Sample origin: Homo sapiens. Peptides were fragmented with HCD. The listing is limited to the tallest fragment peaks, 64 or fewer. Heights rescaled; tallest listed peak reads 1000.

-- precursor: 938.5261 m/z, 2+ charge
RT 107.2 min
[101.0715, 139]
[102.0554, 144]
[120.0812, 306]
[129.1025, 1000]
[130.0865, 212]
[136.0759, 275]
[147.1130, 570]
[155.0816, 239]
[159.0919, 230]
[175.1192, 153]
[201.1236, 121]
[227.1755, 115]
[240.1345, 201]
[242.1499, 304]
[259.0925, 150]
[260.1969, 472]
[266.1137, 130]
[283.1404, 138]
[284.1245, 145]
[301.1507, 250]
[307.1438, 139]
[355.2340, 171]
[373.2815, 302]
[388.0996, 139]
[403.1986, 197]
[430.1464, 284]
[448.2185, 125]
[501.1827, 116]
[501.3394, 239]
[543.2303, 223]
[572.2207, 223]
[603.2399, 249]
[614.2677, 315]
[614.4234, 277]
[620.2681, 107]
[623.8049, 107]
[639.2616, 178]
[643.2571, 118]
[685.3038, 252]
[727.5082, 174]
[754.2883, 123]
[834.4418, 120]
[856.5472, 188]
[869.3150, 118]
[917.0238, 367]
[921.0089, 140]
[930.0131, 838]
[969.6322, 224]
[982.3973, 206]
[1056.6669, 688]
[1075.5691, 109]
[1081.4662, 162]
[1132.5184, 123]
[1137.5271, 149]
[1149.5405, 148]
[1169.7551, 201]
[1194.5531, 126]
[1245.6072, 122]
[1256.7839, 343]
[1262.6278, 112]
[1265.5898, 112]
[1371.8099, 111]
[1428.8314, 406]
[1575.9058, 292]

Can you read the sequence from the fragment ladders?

Neutral precursor mass: 1875.038 Da, from m/z 938.5261 at charge 2+.

y ions in order from the C-terminus, measured from water plus a proton (19.018):
y1 147.1130: +128.0952 = K
y2 260.1969: +113.0839 = L/I
y3 373.2815: +113.0846 = L/I
y4 501.3394: +128.0579 = Q
y5 614.4234: +113.0840 = L/I
y6 727.5082: +113.0848 = L/I
y7 856.5472: +129.0390 = E
y8 969.6322: +113.0850 = L/I
y9 1056.6669: +87.0347 = S
y10 1169.7551: +113.0882 = L/I
y11 1256.7839: +87.0288 = S
y12 1371.8099: +115.0260 = D
y13 1428.8314: +57.0215 = G
y14 1575.9058: +147.0744 = F
Gap from the last y ion to MH+: 300.14 = a mass that would fit H + Y, or N + W

Reading the b ions from the N-terminus, with a proton (1.007) as the start:
b? 301.1507: +300.1434 = an unresolved gap
b? 448.2185: +147.0678 = F
b? 620.2681: +172.0496 = a mass that would fit D + G
b? 1149.5405: +529.2724 = an unresolved gap
b? 1262.6278: +113.0873 = L/I

From these steps alone: {300.1434}FGDSLSLELLQLLK. L = Leu or Ile.

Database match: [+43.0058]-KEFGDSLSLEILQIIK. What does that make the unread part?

The gap of 300.1434 is [+43.0058]-KE, calculated 300.143.
Its calculated mass is 1875.035 Da, and the precursor gives 1875.038.

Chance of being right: 0.99
What each peak is: 101.0715 -> imm Q | 102.0554 -> imm E | 120.0812 -> imm F | 129.1025 -> y1-H2O | 130.0865 -> y1-NH3 | 147.1130 -> y1 | 201.1236 -> SL internal | 227.1755 -> IL internal | 242.1499 -> LQ internal | 260.1969 -> y2 | 283.1404 -> b2-H2O | 284.1245 -> b2-NH3 | 301.1507 -> b2 | 355.2340 -> ILQ internal | 373.2815 -> y3 | 448.2185 -> b3 | 501.3394 -> y4 | 603.2399 -> b5-NH3 | 614.4234 -> y5 | 620.2681 -> b5 | 727.5082 -> y6 | 856.5472 -> y7 | 930.0131 -> p-NH3^2 | 969.6322 -> y8 | 1056.6669 -> y9 | 1132.5184 -> b10-NH3 | 1149.5405 -> b10 | 1169.7551 -> y10 | 1245.6072 -> b11-NH3 | 1256.7839 -> y11 | 1262.6278 -> b11 | 1371.8099 -> y12 | 1428.8314 -> y13 | 1575.9058 -> y14